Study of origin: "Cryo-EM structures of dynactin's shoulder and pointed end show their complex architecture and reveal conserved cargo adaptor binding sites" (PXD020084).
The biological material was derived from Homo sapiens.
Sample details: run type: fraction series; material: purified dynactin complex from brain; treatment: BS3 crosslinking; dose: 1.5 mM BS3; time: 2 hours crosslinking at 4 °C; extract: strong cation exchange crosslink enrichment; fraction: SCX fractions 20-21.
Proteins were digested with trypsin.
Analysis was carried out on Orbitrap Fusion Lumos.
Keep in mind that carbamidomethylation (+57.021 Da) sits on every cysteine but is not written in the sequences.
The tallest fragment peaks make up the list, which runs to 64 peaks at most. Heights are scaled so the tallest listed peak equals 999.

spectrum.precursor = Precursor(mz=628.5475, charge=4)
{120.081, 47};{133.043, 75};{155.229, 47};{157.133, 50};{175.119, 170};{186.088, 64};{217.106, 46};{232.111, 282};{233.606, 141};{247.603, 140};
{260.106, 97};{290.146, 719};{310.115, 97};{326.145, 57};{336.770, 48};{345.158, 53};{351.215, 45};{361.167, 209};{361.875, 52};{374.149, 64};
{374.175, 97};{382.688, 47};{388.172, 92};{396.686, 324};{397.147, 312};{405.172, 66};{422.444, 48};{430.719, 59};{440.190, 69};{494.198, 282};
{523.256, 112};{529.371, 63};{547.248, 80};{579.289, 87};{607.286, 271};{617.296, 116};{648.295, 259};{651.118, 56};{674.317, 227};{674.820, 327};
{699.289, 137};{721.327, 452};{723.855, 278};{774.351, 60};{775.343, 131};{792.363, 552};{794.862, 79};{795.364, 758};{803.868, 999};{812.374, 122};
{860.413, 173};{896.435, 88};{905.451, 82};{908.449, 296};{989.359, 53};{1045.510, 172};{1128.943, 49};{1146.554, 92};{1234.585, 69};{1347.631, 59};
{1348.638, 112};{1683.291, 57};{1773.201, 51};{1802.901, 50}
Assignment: GHDSPINAICVNSTHIFTAADDR
Probability: 99%
Mods: only the fixed ones; Molecular formula: C105H163N33O37S; Theoretical neutral mass: 2510.1608 Da; Precursor mass error: +0.0 ppm; Share of listed intensity explained: 85%; Bonds covered: 19 of 22; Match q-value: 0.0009; Taxon: Homo sapiens; Order not shown by the fragments: G1-D3
Fragment ions: 803.868: y(14) 2+; 795.364: y(7); 290.146: y(2); 792.363: b(8); 721.327: b(7); 674.820: y(12) 2+ M+1; 396.686: b(8) 2+; 397.147: b(4); 908.449: y(8); 232.111: int(CV-CO); 494.198: b(5); 723.855: y(13) 2+; 607.286: b(6); 648.295: y(6); 674.317: y(12) 2+; 361.167: b(7) 2+; 860.413: y(15) 2+; 1045.510: y(9); 175.119: y(1); 247.603: b(5) 2+; 775.343: b(8)-NH3; 617.296: y(11) 2+; 523.256: y(9) 2+; 310.115: b(3); 260.106: int(CV); 388.172: b(8)-NH3 2+; 1146.554: y(10); 579.289: a(6); 905.451: b(9); 547.248: y(5); 794.862: y(14)-H2O 2+; 133.043: Imm-C(cam); 440.190: int(NSTH); 405.172: y(3); 186.088: int(NA); 374.149: int(CVN); 774.351: b(8)-H2O; 1347.631: y(12); 326.145: int(STH); 345.158: int(AIC); 120.081: Imm-F